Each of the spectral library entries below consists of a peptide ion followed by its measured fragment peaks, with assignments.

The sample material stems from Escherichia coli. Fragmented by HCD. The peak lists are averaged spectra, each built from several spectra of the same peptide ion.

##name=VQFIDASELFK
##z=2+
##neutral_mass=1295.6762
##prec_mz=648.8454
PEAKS
    110.072 <1894>
    117.103 <6835>
    120.081 <6503> <imm(F)>
    129.066 <837>
    129.102 <2717> <y1-H2O>
    130.086 <1449> <y1-NH3>
    136.076 <3371>
    143.118 <874>
    147.113 <2634> <y1>
    169.097 <634>
    171.113 <1008>
    175.119 <660>
    187.071 <608> <int(DA)>
    194.081 <1759>
    200.139 <796> <a2>
    201.123 <696> <int(ID-CO)>
    211.108 <4301> <b2-NH3>
    217.082 <817> <int(SE)>
    228.134 <9999> <b2>
    229.118 <676> <int(ID)>
    231.113 <663>
    233.165 <1986>
    256.093 <778>
    270.108 <1167>
    294.181 <2286> <y2>
    330.167 <766> <int(SEL)>
    375.202 <1586> <b3>
    376.187 <948> <int(FID)>
    385.135 <945>
    403.147 <886> <int(DASE)>
    407.265 <1510> <y3>
    536.308 <652> <y4>
    590.306 <1196> <y10-H2O^2>
    623.340 <1074> <y5>
    645.288 <796>
    694.377 <1871> <y6>
    809.404 <3664> <y7>
    922.488 <2378> <y8>
    1069.556 <5571> <y9>
    1180.587 <657> <y10-NH3>
$$$$
How sure: 99%

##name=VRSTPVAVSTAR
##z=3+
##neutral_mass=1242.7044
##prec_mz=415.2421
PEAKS
    86.097 <4671>
    101.072 <1472>
    102.056 <1372>
    110.072 <2840>
    120.081 <7263> <b2-NH3^2>
    129.102 <2284>
    143.118 <1292>
    173.092 <1425>
    175.119 <2833> <y1>
    183.150 <1267>
    191.118 <1227>
    199.108 <1273>
    217.118 <2614>
    257.161 <1983>
    262.153 <1174> <b5-H2O^2>
    271.159 <2123> <b5^2>
    282.643 <2243>
    296.161 <1997>
    296.641 <1066>
    305.154 <1446>
    314.172 <1480>
    343.209 <1389> <b3>
    344.977 <9999>
    346.673 <947>
    347.207 <1150> <y3>
    360.670 <9472>
    409.196 <3422>
    434.237 <6504> <y4>
    444.257 <5257> <b4>
    451.741 <2187>
    456.257 <1745>
    465.738 <3728>
    533.305 <2837> <y5>
    592.273 <1498>
    604.342 <4289> <y6>
    612.388 <1474> <a6>
    640.378 <2732> <b6>
    683.422 <1262> <a7>
    711.416 <3269> <b7>
    720.334 <984>
$$$$
How sure: 99%